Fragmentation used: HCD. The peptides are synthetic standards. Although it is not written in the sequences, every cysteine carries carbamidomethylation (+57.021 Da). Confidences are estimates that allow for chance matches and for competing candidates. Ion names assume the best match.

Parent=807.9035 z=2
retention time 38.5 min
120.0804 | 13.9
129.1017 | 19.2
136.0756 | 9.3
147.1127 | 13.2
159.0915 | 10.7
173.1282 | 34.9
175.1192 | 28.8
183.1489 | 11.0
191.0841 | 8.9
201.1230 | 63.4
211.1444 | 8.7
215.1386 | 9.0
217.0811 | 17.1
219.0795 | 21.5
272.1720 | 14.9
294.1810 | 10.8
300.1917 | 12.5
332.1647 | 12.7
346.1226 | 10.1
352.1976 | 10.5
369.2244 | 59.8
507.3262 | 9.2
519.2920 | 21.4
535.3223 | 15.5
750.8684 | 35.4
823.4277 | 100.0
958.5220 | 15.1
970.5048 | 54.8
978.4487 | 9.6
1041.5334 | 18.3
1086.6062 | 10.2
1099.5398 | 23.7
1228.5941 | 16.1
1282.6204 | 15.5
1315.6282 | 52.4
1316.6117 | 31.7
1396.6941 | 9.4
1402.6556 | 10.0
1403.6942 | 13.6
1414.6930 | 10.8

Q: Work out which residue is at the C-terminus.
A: Arginine, i.e. R.

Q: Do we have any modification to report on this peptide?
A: Modifications to report: none.

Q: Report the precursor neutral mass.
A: Neutral mass = 2 × (m/z − 1.00728) = 1613.792 Da.

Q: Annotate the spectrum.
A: imm(F) = 120.0804, a(2) = 173.1282, y(1) = 175.1192, b(2) = 201.1230, int(SE) = 217.0811, y(2) = 272.1720, int(VPP) = 294.1810, b(3) = 300.1917, int(SEE) = 346.1226, y(3)-NH3 = 352.1976, y(3) = 369.2244, y(7) = 823.4277, y(8) = 970.5048, y(9) = 1099.5398, y(10) = 1228.5941, y(11) = 1315.6282, y(12)-H2O = 1396.6941, y(12) = 1414.6930

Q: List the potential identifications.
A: SLVSEEFPEEVPPR
Assignment confidence: 0.99

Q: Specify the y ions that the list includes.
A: y1, y2, y3, y7, y8, y9, y10, y11 and y12.

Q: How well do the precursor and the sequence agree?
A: The computed m/z is 807.9041; the error is therefore -0.8 ppm.

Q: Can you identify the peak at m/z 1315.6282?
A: The peak at m/z 1315.6282 belongs to y(11), i.e. the last 11 residues (SEEFPEEVPPR), charge 1+.

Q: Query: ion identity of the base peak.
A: The peak at m/z 823.4277 comes from y(7), that is, the last 7 residues (PEEVPPR), charge 1+.